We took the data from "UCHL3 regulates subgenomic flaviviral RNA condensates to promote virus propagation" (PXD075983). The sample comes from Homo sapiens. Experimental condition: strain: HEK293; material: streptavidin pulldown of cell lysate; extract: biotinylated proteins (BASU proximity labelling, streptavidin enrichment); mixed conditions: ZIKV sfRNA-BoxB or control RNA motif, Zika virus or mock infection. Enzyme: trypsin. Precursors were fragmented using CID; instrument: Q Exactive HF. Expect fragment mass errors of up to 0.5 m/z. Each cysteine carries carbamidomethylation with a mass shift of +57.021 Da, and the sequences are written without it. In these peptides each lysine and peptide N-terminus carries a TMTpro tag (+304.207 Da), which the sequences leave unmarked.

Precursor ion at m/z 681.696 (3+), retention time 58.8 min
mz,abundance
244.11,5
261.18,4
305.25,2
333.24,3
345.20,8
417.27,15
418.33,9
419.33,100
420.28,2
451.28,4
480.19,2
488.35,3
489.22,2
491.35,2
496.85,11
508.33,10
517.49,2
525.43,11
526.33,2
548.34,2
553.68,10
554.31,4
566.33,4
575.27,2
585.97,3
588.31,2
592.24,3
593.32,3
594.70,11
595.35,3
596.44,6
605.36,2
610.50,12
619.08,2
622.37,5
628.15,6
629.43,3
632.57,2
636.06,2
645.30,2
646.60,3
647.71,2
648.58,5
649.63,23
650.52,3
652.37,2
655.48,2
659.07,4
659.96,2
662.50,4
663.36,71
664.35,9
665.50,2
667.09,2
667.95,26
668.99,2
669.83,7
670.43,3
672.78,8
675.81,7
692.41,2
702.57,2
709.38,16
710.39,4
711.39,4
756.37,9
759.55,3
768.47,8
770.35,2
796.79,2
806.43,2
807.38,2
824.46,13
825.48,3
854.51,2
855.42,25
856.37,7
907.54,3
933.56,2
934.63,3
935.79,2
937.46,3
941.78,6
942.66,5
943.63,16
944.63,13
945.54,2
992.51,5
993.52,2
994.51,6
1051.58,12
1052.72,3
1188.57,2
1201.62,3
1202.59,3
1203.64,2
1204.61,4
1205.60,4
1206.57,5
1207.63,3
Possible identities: {"NSSYVHGGLDSNGK": 0.99}
Molecular formula: C75[13C]14H141N21[15N]4O29 | Matched intensity: 48% | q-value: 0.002 | From protein: Ras GTPase-activating protein-binding protein 1 (G3BP1, Q13283) | Protein positions: 37-50 | Organism: Homo sapiens
What each peak is: y(1) +K 451.28, y(2) +G 508.33, y(3) +N 622.37, y(4) +S 709.38, y(5) +D 824.46, y(6) +L 937.46, y(7) +G 994.51, y(8) +G 1051.58, y(9) +H 1188.57, y(9)(2+) 594.70, b(1) +N 419.33, b(3) +SS 593.32, b(4) +Y 756.37, b(5) +V 855.42, b(6) +H 992.51, b(6)(2+) 496.85, b(7)(2+) +G 525.43, b(8)(2+) +G 553.68, b(9)(2+) +L 610.50, b(10)(2+) +D 667.95, b(11)(2+) +S 711.39, b(12)(2+) +N 768.47, y(5)-NH3 807.38, b(9)-H2O 1201.62, b(1) isotope 420.28, y(4) isotope 710.39, y(5) isotope 825.48, b(5) isotope 856.37, b(6) isotope 993.52, y(8) isotope 1052.72